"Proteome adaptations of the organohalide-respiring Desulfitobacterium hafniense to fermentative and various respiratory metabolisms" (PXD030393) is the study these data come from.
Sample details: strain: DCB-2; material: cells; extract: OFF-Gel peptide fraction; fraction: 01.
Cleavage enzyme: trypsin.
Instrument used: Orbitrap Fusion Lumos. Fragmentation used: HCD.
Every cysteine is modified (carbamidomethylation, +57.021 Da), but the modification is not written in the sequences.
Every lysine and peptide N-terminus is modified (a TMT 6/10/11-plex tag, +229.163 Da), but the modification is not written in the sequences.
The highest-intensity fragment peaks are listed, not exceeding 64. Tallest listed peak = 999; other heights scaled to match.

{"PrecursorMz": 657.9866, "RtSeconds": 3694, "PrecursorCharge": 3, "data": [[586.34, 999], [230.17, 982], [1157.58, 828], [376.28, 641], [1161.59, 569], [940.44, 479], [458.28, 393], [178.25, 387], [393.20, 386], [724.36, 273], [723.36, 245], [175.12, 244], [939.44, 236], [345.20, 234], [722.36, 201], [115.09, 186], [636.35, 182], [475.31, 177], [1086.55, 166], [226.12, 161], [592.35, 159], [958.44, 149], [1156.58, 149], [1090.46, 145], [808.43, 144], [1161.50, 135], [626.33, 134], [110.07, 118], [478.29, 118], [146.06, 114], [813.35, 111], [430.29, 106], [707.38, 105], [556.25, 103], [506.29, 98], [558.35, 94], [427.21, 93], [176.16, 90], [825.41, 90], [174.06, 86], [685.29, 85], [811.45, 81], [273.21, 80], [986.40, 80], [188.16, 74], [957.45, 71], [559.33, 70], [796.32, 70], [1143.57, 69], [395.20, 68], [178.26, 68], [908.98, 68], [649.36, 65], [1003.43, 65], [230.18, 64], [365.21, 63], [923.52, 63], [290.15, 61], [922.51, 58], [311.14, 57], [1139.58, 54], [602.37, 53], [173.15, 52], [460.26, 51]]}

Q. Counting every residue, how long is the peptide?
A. 14 amino acid residues.

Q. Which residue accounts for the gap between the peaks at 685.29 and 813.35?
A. The gap comes to 128.06. The residue that fits is glutamine (Q), residue mass 128.06.

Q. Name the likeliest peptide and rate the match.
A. DIQPQASW[Trp->Kynurenin]QEEHDR (fairly high, 90%)

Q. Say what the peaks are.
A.
175.12  y1
290.15  y2
427.21  y3
556.25  y4
685.29  y5
813.35  y6
1003.43  y7
1090.46  y8
1161.50  y9
345.20  b1
458.28  b2
586.34  b3
811.45  b5
796.32  y6-NH3
986.40  y7-NH3
430.29  a2
558.35  a3
110.07  H immonium
230.17  cleaved tag